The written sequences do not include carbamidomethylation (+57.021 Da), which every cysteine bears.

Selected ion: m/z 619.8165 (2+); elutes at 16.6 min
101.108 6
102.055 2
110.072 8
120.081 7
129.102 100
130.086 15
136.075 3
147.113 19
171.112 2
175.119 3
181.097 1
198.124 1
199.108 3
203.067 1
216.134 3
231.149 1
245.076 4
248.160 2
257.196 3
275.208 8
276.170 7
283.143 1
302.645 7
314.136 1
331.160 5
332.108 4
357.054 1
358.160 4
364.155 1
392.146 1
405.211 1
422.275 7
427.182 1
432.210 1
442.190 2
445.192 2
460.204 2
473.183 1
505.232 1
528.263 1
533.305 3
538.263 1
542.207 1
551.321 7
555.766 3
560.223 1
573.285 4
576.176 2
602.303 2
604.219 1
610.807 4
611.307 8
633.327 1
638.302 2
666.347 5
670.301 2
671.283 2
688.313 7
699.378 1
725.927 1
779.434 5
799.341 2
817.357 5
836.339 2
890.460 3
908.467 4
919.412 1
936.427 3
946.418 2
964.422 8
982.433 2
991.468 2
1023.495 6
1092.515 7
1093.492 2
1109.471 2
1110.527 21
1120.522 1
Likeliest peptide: KSDEIDEFKK
Confidence: 99%
PTMs: none
Molecular formula: C54H87N13O20
Monoisotopic mass: 1237.6190 Da
Matched intensity: 85%
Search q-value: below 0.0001
Organism: Echinococcus multilocularis
Precursor neutral mass: 1237.618 Da
Residues the ladder does not order: none
Ions assigned: 101.108: a1 | 102.055: imm E | 120.081: imm F | 129.102: y1-H2O | 130.086: y1-NH3 | 147.113: y1 | 198.124: b2-H2O | 199.108: b2-NH3 | 203.067: int SD | 216.134: b2 | 245.076: int DE | 257.196: y2-H2O | 275.208: y2 | 276.170: int FK | 314.136: b3-NH3 | 331.160: b3 | 332.108: int SDE | 358.160: int DEI | 392.146: int DEF | 405.211: int EFK | 422.275: y3 | 432.210: a4 | 442.190: b4-H2O | 445.192: int SDEI | 460.204: b4 | 473.183: int DEID | 533.305: y4-H2O | 551.321: y4 | 555.766: y9(2+) | 573.285: b5 | 610.807: parent-H2O(2+) | 611.307: parent-NH3(2+) | 666.347: y5 | 670.301: b6-H2O | 671.283: b6-NH3 | 688.313: b6 | 779.434: y6 | 799.341: b7-H2O | 817.357: b7 | 890.460: y7-H2O | 908.467: y7 | 936.427: a8 | 946.418: b8-H2O | 964.422: b8 | 1023.495: y8 | 1092.515: b9 | 1093.492: y9-NH3 | 1110.527: y9

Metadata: Species sampled: Echinococcus multilocularis. Recorded for this sample: material: metacestode vesicle tissue; method: nanoLC C18, Q Exactive, data-dependent label-free. Proteolysis was carried out with trypsin. Fragmentation method: HCD.